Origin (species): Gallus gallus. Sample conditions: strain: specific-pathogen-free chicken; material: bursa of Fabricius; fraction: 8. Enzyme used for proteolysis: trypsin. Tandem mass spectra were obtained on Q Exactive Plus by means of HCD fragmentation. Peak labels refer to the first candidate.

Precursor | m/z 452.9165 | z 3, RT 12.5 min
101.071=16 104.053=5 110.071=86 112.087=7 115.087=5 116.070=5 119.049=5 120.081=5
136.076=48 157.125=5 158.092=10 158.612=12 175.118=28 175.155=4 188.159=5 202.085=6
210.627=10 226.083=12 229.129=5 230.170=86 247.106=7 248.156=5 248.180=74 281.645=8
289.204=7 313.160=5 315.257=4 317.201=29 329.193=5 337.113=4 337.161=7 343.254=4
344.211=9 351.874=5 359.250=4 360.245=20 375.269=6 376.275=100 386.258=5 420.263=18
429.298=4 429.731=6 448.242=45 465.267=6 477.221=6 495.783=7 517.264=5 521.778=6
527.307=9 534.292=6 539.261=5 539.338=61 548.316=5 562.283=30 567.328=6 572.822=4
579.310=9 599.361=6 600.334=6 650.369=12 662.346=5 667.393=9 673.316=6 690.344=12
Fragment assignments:
101.071  immonium Q
104.053  immonium M
136.076  immonium Y
230.170  cleaved tag
289.204  a1
317.201  b1
359.250  y1-NH3
376.275  y1
448.242  b2
534.292  a3
539.338  y2
562.283  b3
650.369  y3-NH3
662.346  a4
667.393  y3
673.316  b4-NH3
690.344  b4
Peptide: [TMT6plex]-SMNQQYK[TMT6plex] [near certain]
Modifications: a TMT 6/10/11-plex tag on the N-terminus and a TMT 6/10/11-plex tag on K7
Molecular formula: C53[13C]8H99N13[15N]2O17S
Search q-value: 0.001
Organism: Gallus gallus
Order not fixed by the main ion series: none